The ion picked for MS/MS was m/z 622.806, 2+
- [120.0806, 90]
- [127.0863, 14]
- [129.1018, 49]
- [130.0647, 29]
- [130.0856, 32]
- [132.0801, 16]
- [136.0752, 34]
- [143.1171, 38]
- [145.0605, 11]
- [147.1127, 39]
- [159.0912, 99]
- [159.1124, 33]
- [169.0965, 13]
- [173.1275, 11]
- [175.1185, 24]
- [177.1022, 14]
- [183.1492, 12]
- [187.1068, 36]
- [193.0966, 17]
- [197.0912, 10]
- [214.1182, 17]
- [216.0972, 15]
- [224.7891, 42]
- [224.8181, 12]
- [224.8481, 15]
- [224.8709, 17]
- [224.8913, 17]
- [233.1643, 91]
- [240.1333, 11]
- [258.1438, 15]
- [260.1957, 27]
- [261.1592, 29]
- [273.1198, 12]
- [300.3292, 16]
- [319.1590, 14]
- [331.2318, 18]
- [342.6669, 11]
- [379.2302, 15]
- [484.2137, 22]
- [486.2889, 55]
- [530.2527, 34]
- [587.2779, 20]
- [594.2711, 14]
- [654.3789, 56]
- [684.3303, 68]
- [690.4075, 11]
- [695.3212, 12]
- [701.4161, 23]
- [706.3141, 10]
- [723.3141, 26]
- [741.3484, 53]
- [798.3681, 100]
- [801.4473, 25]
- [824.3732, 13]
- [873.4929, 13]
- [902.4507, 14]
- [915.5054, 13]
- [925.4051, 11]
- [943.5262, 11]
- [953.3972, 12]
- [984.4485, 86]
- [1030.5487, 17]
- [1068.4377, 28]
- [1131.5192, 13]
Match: IFWGGPGPND[Carbamidomethyl]K (prob. 90%)
Modifications: carbamidomethylation on D10
Cleavages seen: 9 of 10
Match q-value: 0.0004
Taxon: Arabidopsis thaliana
Precursor neutral mass: 1243.597 Da
Order not fixed by the main ion series: P8-N9
Marked peaks:
* 798.3681 = y8
* 159.0912 = W immonium
* 233.1643 = a2
* 120.0806 = F immonium
* 984.4485 = y9
* 684.3303 = y6
* 741.3484 = y7
* 129.1018 = y1-H2O
* 147.1127 = y1
* 530.2527 = y4
* 130.0856 = y1-NH3
* 261.1592 = b2
* 484.2137 = y9-NH3^2+
* 587.2779 = y5
* 319.1590 = y2
* 1131.5192 = y10
* 342.6669 = y6^2+

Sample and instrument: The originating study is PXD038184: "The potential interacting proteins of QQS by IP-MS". The analysed material came from Arabidopsis thaliana. The sample: material: anthers; time: flower stage 12-15; extract: immunoprecipitate. The digesting enzyme was trypsin. Fragmentation was carried out by HCD, with LTQ as the instrument.